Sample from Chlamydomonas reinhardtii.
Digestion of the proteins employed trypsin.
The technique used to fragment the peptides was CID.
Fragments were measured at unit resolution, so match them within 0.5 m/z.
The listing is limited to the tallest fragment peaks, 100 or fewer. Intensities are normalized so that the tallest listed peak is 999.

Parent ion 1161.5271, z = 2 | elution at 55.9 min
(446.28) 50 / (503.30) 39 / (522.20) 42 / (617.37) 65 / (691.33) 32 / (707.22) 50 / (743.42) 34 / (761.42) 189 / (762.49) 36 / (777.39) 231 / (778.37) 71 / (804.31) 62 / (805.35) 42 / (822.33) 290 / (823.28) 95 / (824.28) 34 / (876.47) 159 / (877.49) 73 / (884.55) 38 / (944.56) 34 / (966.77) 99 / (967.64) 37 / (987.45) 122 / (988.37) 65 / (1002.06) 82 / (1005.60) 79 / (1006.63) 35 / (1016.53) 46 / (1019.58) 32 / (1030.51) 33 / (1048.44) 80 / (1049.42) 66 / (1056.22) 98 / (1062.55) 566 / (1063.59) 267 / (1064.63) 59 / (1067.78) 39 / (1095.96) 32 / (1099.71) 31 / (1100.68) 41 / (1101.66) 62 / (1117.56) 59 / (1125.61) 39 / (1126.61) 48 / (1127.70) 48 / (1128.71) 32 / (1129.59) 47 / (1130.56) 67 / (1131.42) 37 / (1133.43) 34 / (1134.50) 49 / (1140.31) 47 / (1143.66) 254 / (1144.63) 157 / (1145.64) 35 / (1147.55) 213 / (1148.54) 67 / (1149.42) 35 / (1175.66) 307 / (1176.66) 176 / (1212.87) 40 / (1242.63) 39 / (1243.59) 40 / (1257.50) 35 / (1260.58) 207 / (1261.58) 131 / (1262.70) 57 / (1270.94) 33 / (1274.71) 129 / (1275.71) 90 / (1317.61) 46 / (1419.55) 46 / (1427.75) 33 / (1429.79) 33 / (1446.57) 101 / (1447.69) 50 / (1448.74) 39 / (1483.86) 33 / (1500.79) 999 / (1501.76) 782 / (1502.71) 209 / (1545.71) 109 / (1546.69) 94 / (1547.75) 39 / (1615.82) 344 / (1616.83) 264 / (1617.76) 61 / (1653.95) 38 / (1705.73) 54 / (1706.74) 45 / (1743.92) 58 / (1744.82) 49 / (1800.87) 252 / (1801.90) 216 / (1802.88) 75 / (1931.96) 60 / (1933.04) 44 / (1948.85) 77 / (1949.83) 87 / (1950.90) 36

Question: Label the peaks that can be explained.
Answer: 1500.79 y13, 1501.76 y13 isotope, 1062.55 y9, 1615.82 y14, 1175.66 y10, 822.33 b8, 1063.59 y9 isotope, 1616.83 y14 isotope, 1800.87 y16, 777.39 y6, 1801.90 y16 isotope, 1147.55 b11, 1260.58 b12, 1176.66 y10 isotope, 876.47 y7, 1261.58 b12 isotope, 1274.71 y11, 987.45 y8-H2O, 1545.71 b15, 1446.57 b14, 966.77 y17++, 823.28 b8 isotope, 1546.69 b15 isotope, 1275.71 y11 isotope, 1949.83 b18 isotope, 1002.06 y18++, 1048.44 b10, 1005.60 y8, 1948.85 b18, 877.49 y7 isotope, 778.37 y6 isotope, 1130.56 b11-NH3, 1148.54 b11 isotope, 1049.42 b10 isotope, 988.37 y8-H2O isotope, 617.37 y5, 804.31 b8-H2O, 1931.96 y17, 1743.92 y15, 1705.73 b16, 1447.69 b14 isotope, 707.22 b7, 1317.61 b13, 1706.74 b16 isotope, 1933.04 y17 isotope, 522.20 b5, 1243.59 b12-NH3, 1242.63 b12-H2O, 1131.42 b11-NH3 isotope, 1006.63 y8 isotope, 1483.86 y13-NH3

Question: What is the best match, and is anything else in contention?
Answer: MGMAMGQDPEVLGEVC[Carbamidomethyl]GWINK [99%]

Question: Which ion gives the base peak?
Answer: The ion y13 gives the peak at m/z 1500.79; it corresponds to the last 13 residues (PEVLGEVCGWINK), charge 1+.

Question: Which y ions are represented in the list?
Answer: y5, y6, y7, y8, y9, y10, y11, y13, y14, y15, y16, y17 and y18.